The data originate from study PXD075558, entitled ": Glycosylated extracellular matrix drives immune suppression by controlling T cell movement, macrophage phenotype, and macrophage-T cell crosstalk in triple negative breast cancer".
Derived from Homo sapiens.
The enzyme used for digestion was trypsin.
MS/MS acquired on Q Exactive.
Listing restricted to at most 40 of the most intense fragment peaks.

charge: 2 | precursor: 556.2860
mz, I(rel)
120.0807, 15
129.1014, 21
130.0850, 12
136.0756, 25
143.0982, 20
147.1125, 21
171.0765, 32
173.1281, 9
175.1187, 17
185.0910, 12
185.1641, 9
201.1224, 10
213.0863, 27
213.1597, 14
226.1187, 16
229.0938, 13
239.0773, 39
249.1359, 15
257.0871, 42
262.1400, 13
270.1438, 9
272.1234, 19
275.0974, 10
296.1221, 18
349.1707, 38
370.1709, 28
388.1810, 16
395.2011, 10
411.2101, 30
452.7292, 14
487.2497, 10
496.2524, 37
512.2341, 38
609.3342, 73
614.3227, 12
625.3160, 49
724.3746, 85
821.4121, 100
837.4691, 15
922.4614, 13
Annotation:
y1 +K: 147.1125
y2 +D: 262.1400
y3 +S: 349.1707
y4 +Y: 512.2341
y5 +L: 625.3160
y7 +LV: 837.4691
b3 +(carb)-GSS: 275.0974
b4 +L: 388.1810
b5 +V: 487.2497
y1-H2O: 129.1014
y1-NH3: 130.0850
b3-H2O: 257.0871
b4-H2O: 370.1709
imm(Y): 136.0756
Shortlist: {"(carb)-GSSLVLYSDK": "more likely than not, 80%"}